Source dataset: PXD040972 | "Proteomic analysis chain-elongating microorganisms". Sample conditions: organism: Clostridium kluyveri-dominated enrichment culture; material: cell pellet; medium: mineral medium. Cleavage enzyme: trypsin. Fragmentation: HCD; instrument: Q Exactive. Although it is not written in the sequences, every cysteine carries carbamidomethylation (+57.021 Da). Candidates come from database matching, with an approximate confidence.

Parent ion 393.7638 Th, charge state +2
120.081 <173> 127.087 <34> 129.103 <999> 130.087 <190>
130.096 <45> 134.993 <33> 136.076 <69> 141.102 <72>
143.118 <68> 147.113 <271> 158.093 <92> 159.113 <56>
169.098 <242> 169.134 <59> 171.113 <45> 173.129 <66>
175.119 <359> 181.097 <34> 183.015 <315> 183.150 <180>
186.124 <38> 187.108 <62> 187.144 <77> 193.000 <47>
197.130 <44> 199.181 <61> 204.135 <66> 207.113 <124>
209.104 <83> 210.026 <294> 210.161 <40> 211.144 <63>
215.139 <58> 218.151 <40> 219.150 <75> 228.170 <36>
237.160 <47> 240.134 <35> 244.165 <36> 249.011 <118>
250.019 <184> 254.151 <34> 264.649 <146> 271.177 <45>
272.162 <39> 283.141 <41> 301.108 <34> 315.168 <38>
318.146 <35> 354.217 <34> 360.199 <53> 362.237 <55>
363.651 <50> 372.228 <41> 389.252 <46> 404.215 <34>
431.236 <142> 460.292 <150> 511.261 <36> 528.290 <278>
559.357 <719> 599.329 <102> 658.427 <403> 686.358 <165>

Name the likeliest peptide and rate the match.
KVVATIR (0.99)

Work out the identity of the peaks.
y1-NH3	158.093
y1	175.119
b2-H2O	210.161
b2-NH3	211.144
b2	228.170
internal VAT-H2O	254.151
y2-NH3	271.177
internal VAT	272.162
y3-NH3	372.228
y3	389.252
y4	460.292
y5	559.357
y6	658.427

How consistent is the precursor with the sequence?
Against the calculated m/z of 393.7634, the error is +0.9 ppm.

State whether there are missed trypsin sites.
Yes; the enzyme missed 1, after K1.